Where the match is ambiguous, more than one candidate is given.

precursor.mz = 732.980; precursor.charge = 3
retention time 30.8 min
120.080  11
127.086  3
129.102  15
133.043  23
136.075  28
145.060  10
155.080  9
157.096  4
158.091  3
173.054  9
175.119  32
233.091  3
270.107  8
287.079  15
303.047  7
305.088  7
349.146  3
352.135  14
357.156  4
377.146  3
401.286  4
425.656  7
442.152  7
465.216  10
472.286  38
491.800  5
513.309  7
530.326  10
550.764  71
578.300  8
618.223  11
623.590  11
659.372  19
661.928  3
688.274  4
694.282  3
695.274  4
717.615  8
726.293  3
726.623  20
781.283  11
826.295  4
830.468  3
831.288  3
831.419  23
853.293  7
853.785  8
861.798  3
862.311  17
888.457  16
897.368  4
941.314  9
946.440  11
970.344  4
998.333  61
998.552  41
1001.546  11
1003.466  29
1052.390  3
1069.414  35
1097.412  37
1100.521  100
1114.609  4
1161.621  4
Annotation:
ion	m/z
y10	1100.521
y10++	550.764
b7	998.333
b8	1097.412
a8	1069.414
y1	175.119
y9	1003.466
immonium Y	136.075
y7	831.419
immonium C(cam)	133.043
y5	659.372
internal-GV-CO	129.102
b5	781.283
y8	946.440
b4	618.223
a1	145.060
y4	530.326
y8-NH3++	465.216
b1	173.054
b6	941.314
internal-PG	155.080
internal-PGD	270.107
internal-PGDGD	442.152
a2	305.088
y4-NH3	513.309
a7	970.344
y3	401.286
internal-GV	157.096
y1-NH3	158.091
internal-PG-CO	127.086
Proposed sequence: (carb)-EC(cam)REYC(cam)GVPGDGDEELLR 99%
Modifications: carbamylation on the N-terminus, carbamidomethylation on C2 and carbamidomethylation on C6
Explained intensity: 67%
Cleavages seen: 13 of 17

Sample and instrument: Source organism: Homo sapiens. Precursors were fragmented using HCD.